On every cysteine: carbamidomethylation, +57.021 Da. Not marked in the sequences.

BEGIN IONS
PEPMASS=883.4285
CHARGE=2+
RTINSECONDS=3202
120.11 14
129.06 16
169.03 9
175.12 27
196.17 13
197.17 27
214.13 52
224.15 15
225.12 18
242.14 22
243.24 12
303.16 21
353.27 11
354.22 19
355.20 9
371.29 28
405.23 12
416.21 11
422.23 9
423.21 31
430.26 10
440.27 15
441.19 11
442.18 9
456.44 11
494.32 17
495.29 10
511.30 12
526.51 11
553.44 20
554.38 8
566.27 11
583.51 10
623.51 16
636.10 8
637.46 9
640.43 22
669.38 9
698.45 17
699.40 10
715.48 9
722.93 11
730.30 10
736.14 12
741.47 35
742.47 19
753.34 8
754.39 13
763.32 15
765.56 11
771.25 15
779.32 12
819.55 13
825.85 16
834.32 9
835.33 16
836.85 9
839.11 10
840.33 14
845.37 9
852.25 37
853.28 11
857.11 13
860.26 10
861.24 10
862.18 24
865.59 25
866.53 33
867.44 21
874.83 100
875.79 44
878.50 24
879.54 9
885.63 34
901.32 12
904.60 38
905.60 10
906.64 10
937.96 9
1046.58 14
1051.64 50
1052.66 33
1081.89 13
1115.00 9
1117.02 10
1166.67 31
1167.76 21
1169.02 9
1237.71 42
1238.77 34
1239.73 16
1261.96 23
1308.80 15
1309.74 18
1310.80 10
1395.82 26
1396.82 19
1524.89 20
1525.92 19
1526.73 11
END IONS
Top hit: QLESAADFYTSHIQR [99%]
Theoretical neutral mass: 1764.8431 Da
Error: -0.4 ppm
Cleavages seen: 14 of 14
Measured neutral mass: 1764.842 Da
Order taken from the database: none
Annotation: parent-H2O++ 874.83, a2+ 214.13, y8+ 1051.64, y10+ 1237.71, y7+ 904.60, y6+ 741.47, y10+ iso1 1238.77, y8+ iso1 1052.66, y9+ 1166.67, b3+ 371.29, y1+ 175.12, y12+ 1395.82, y5+ 640.43, b2+ 242.14, y2+ 303.16, y9+ iso1 1167.76, y13+ 1524.89, y4+ 553.44, y6+ iso1 742.47, y12+ iso1 1396.82, b3-NH3+ 354.22, y13+ iso1 1525.92, b2-NH3+ 225.12, y12++ or b7-NH3+ 698.45, b4-H2O+ 440.27, b2-H2O+ 224.15, y11+ 1308.80, Imm-F 120.11, y14++ 819.55, b5-H2O+ 511.30, y3+ 416.21, y8++ 526.51, b3-H2O+ 353.27, y7+ iso1 905.60, a4+ 430.26, b7+ 715.48, y4+ iso1 554.38

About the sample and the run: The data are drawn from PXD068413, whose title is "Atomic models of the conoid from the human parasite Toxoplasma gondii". Derived from Toxoplasma gondii. Digestion enzyme: trypsin. Measured on Orbitrap Eclipse. The fragment scans are low resolution (about ±0.5 m/z).